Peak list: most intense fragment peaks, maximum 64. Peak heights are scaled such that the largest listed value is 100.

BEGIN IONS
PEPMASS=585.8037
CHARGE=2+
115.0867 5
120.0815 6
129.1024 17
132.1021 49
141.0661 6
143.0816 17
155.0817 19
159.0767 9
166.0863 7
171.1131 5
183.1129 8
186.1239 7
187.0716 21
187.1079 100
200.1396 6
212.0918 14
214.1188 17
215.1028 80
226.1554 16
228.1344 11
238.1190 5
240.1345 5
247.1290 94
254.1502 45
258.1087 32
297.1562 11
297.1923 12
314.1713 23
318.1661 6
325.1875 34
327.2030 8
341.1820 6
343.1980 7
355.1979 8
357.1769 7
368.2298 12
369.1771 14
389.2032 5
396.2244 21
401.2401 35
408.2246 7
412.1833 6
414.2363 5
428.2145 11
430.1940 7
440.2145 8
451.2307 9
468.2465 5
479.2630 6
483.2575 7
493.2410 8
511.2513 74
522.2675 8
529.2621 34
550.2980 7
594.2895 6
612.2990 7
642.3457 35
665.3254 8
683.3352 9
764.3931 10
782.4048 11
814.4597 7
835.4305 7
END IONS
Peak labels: 132.10 = y1 | 247.13 = y2 | 318.17 = y3 | 389.20 = y4 | 642.35 = y7 | 215.10 = b2 | 314.17 = b3 | 428.21 = b4 | 529.26 = b5 | 683.34 = b7 | 782.40 = b8 | 511.25 = b5-H2O | 665.33 = b7-H2O | 764.39 = b8-H2O | 835.43 = b9-H2O | 187.11 = a2 | 115.09 = AA-CO internal | 143.08 = AA internal | 155.08 = PG internal | 159.08 = AD-CO internal | 171.11 = VA internal | 186.12 = VN-CO internal | 187.07 = AD internal | 214.12 = VN internal | 228.13 = GVA internal | 254.15 = PGV internal | 258.11 = AAD internal | 325.19 = PGVA internal | 355.20 = TPGV internal | 357.18 = VAAD internal | 396.22 = PGVAA internal | 414.24 = VVNT internal
Putative peptide: DVVNTPGVAADL, probability 99%
Monoisotopic mass: 1169.5928 Da
Explained intensity: 73%
Bond coverage: 9 of 11
From protein: Malate dehydrogenase, mitochondrial (mdh-2, O02640)
Residues: 61-72
Neutral mass: 1169.593 Da

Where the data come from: Taxon: Caenorhabditis elegans. Protein digestion was performed with chymotrypsin.